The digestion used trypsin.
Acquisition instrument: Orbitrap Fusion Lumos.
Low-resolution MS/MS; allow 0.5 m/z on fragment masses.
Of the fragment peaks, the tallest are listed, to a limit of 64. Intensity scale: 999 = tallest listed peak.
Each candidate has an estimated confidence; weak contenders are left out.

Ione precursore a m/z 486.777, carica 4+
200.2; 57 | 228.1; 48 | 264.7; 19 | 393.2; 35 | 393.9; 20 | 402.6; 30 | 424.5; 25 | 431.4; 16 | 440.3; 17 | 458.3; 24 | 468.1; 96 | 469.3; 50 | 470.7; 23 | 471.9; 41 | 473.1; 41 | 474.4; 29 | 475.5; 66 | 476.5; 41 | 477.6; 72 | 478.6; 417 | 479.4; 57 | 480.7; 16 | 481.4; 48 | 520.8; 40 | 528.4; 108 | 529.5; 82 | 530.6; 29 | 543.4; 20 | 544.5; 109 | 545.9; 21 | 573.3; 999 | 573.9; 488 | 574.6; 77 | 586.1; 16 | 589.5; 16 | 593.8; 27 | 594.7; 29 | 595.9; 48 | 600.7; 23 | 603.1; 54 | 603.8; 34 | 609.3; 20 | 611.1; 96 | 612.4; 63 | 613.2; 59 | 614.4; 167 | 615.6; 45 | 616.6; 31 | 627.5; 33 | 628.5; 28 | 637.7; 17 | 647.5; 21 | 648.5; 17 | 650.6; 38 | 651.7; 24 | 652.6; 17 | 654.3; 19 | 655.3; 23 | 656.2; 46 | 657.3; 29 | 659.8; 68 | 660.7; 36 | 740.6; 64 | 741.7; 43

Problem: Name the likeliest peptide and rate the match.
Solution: NLSALHPLNPFLVPHFK (highly likely, 90%)

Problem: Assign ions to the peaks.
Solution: 200.2: a_2, 528.4: y_4, 573.3: y_15^3, 611.1: y_16^3, 627.5: y_5, 740.6: y_6

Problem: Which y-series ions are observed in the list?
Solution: y4, y5, y6, y15 and y16.

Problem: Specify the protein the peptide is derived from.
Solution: Lipoxygenase (SELMODRAFT_170977, D8RF95), residues 519 to 535 (shared; other genes: 1).

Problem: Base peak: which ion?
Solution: Ion: y_15^3. m/z: 573.3. Corresponds to the last 15 residues (SALHPLNPFLVPHFK), charge 3+.